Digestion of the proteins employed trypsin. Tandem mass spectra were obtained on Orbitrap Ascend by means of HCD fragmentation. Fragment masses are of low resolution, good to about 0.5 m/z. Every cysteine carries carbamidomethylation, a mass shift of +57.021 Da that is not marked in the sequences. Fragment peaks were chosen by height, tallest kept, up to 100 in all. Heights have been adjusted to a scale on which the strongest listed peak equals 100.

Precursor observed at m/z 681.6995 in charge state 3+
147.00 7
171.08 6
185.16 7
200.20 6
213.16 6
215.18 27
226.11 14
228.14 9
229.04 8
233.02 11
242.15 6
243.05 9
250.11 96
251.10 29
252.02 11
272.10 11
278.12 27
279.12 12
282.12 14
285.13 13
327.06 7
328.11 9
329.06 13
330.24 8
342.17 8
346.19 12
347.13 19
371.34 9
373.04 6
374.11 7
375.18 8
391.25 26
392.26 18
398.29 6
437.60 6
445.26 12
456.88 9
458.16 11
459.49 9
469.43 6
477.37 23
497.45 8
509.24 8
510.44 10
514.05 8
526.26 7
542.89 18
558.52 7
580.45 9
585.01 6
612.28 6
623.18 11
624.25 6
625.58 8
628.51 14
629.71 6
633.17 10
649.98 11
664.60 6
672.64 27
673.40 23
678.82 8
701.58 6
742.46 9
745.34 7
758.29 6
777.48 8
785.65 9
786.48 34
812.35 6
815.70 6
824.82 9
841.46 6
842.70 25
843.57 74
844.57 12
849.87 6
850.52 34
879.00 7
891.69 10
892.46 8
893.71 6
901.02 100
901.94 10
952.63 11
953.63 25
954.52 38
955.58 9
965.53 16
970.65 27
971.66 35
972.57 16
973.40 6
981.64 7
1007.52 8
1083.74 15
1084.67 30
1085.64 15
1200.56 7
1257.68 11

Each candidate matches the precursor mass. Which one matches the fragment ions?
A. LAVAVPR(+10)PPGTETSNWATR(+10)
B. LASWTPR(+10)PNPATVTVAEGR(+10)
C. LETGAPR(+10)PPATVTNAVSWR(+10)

C
In terms of matched b and y ions, the counts are 10 for A, 11 for B and 13 for C.

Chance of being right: 0.99
Fragment annotation: 901.02 (y17^2); 843.57 (y7); 850.52 (y16^2); 786.48 (y14^2); 215.18 (a2); 965.53 (y18^2); 628.51 (y5); 844.57 (y7+i); 458.16 (y3); 243.05 (b2); 371.34 (y2); 742.46 (y6); 185.16 (y1); 1200.56 (b12)